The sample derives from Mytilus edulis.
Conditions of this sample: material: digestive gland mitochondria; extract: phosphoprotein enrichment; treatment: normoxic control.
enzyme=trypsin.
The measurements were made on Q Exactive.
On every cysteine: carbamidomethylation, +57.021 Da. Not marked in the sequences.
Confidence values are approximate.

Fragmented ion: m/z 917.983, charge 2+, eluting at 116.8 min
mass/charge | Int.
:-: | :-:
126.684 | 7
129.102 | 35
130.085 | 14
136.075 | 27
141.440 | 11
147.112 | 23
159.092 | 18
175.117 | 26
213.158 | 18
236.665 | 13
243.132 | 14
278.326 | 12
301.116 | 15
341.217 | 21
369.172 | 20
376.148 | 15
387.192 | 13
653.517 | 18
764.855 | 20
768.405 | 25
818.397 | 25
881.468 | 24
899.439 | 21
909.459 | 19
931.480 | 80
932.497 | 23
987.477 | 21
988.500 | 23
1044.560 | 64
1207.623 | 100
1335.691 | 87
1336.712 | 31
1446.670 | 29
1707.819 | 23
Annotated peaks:
136.075,imm Y
175.117,y1
243.132,EL internal
369.172,b3-H2O
387.192,b3
818.397,y7
909.459,precursor-NH3(2+)
931.480,y8
1044.560,y9
1207.623,y10
1335.691,y11
Interpretation: KEELQYIIEEASNLR - firm
Mods: none; Calculated monoisotopic mass: 1833.9472 Da; Matched intensity: 51%; Cleavages seen: 7 of 14; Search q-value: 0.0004; Taxon: Mytilus edulis; Neutral mass: 1833.951 Da